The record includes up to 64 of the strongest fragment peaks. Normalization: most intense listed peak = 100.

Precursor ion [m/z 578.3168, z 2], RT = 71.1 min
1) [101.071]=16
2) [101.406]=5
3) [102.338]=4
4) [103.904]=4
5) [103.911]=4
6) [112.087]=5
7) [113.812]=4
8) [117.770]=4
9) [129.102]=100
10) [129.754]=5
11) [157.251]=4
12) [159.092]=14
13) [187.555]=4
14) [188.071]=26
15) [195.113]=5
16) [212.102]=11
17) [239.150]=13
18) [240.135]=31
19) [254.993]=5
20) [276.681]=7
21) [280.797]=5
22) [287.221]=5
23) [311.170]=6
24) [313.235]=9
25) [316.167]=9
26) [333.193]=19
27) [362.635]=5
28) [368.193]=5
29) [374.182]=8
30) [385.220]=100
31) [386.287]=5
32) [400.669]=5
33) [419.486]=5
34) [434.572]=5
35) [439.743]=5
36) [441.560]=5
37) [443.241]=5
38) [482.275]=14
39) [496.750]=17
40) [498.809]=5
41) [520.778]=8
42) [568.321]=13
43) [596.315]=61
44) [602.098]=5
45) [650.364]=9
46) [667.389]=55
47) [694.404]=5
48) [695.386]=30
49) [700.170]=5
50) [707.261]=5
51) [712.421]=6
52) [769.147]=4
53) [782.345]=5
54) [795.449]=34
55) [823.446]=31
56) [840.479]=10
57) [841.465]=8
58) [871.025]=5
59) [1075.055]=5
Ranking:
* RLDPNVQKW: 0.99
Modifications: none | Molecular formula: C52H82N16O14 | Mass error: -0.5 ppm | Share of listed intensity explained: 51% | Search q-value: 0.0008 | From protein: Parafibromin (CDC73, Q6P1J9) | Organism: Homo sapiens | Measured neutral mass: 1154.619 Da
Peak assignments: 101.071 (imm. Q), 112.087 (imm. R-NH3), 159.092 (imm. W), 311.170 (int. PNV), 316.167 (y2-NH3), 333.193 (y2), 368.193 (b3-NH3), 385.220 (b3), 443.241 (y3-H2O), 482.275 (b4), 568.321 (a5), 596.315 (b5), 667.389 (a6), 695.386 (b6), 795.449 (a7), 823.446 (b7)

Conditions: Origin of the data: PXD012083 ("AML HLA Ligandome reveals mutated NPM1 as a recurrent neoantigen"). organism=Homo sapiens. Experimental condition: material: peripheral blood mononuclear cells; clinical group: acute myeloid leukemia; extract: HLA-bound peptides (immunoprecipitation). Protease digestion: not performed. The experiment used HCD for fragmentation.